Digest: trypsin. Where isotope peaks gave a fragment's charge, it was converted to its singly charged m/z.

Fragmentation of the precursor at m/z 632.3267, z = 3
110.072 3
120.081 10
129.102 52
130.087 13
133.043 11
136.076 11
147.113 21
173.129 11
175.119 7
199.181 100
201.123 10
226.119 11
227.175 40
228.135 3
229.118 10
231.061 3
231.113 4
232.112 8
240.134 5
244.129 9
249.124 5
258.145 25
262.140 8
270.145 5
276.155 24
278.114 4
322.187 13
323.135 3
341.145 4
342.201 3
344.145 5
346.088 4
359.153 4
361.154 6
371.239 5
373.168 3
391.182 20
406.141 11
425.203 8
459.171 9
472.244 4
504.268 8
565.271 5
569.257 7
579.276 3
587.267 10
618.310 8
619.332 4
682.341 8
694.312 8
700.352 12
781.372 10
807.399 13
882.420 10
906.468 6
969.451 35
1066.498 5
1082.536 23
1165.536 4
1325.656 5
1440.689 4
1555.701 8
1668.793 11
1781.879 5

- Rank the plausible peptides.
  ILLDDDKLSTYNIDEK, probability 0.99

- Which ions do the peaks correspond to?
  y1-18 at 129.102, y1-17 at 130.087, immonium Y at 136.076, y1 at 147.113, int LS-28 at 173.129, a2 at 199.181, int LS at 201.123, b2 at 227.175, int NI at 228.135, int LD at 229.118, int DD at 231.061, int DK at 244.129, y2-18 at 258.145, y2 at 276.155, int YN at 278.114, int LLD at 342.201, int LDD at 344.145, int DDD at 346.088, int DDK at 359.153, y3-18 at 373.168, y3 at 391.182, int LDDD at 459.171, int DDKL at 472.244, y4 at 504.268, y5 at 618.310, y6 at 781.372, y7 at 882.420, y8 at 969.451, y9 at 1082.536, y11 at 1325.656, y12 at 1440.689, y13 at 1555.701, y14 at 1668.793, y15 at 1781.879

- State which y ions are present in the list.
  y1, y2, y3, y4, y5, y6, y7, y8, y9, y11, y12, y13, y14 and y15.

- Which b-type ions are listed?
  b2.